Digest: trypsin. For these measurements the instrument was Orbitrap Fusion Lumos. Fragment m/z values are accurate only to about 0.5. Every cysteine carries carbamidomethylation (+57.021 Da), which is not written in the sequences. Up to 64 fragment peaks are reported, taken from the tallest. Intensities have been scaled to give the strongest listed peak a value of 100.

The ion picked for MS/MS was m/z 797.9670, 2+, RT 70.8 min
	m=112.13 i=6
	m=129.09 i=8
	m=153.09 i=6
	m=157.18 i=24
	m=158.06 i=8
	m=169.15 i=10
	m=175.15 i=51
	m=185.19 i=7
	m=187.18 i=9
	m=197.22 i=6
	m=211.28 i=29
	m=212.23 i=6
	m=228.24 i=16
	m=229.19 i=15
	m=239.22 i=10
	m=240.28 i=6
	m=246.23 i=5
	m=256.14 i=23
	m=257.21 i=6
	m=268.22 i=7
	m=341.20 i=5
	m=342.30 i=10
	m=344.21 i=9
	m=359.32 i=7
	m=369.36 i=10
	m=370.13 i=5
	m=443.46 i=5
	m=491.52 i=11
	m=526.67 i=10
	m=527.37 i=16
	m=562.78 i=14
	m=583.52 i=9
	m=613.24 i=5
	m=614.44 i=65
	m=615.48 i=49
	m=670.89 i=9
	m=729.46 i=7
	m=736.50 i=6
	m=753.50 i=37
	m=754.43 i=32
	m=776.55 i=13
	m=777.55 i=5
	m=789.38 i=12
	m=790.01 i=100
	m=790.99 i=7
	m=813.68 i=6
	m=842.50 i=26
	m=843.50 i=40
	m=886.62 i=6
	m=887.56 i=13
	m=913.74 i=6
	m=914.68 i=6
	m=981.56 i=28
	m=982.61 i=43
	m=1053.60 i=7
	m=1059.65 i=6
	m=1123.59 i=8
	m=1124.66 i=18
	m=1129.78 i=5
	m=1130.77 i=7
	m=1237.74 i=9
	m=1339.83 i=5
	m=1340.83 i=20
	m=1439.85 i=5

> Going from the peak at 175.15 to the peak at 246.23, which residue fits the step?
Difference 71.08, in line with alanine (A) (residue mass 71.04).

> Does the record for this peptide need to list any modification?
No modification to report.

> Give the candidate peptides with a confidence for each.
RVPLATDIDAAIIAR (confident, 99%)

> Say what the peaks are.
129.09 a1, 157.18 y1-18, 175.15 y1, 228.24 a2, 239.22 b2-17, 246.23 y2, 256.14 b2, 341.20 y3-18, 342.30 y3-17, 359.32 y3, 491.52 b9^2+, 614.44 y6, 729.46 y7, 736.50 b7-17, 753.50 b7, 842.50 y8, 981.56 b9, 1123.59 b11, 1129.78 y11, 1339.83 y13

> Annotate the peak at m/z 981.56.
The ion observed at m/z 981.56 is b9. It represents the first 9 residues (RVPLATDID), charge 1+.

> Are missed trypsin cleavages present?
n = 1; after R1.

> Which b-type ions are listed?
b2, b7, b9 and b11.

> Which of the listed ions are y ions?
y1, y2, y3, y6, y7, y8, y11 and y13.